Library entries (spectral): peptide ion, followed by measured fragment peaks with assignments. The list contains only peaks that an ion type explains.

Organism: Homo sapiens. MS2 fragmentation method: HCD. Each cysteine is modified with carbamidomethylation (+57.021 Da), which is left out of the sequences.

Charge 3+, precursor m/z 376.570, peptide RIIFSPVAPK
244.1664 : 100% [y2]
383.2778 : 96% [b3]
530.3470 : 80% [b4]
120.0815 : 79% [imm(F)]
315.2040 : 53% [y3]
169.1343 : 49% [internal-PV-CO]
511.3255 : 47% [y5]
502.3528 : 43% [a4]
355.2825 : 33% [a3]
147.1134 : 31% [y1]
129.1030 : 30% [y1-H2O]
226.1559 : 27% [y2-H2O]
617.3815 : 25% [b5]
414.2722 : 24% [y4]
599.3691 : 22% [b5-H2O]
270.1934 : 21% [b2]
268.1671 : 20% [internal-PVA]
197.1296 : 19% [internal-PV]
589.3849 : 10% [a5]
130.0866 : 10% [y1-NH3]
242.1985 : 9% [a2]
598.3582 : 8% [y6]
256.1674 : 7% [y5++]
Chance of being right: 0.99